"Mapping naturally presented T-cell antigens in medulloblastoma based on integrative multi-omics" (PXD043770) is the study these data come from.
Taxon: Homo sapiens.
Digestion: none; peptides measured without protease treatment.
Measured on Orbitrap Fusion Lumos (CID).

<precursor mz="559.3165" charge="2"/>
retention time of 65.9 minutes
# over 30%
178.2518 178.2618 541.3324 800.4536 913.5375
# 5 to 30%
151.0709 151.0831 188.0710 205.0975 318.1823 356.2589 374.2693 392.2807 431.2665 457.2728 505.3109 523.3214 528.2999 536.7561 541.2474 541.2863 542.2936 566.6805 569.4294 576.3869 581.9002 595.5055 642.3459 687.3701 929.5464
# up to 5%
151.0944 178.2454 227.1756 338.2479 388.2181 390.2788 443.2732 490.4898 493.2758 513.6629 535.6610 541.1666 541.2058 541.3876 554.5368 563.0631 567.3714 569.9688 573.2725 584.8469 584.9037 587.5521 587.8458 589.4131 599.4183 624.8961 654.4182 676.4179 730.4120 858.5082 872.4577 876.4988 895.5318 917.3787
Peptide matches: {"TSAKEGLLLW": 0.99}
Modified residues: none | Chemical formula: C52H84N12O15 | Theoretical neutral mass: 1116.6179 Da | Matched intensity: 35% | Bond coverage: 6 of 9 | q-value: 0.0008 | Order taken from the database: T1-S2, E5-L7
Peaks accounted for: y1 205.0975; y2 318.1823; y3 431.2665; y6 730.4120; y7 858.5082; y8 929.5464; b4 388.2181; b7 687.3701; b8 800.4536; b9 913.5375; b9++ 457.2728; b9-H2O 895.5318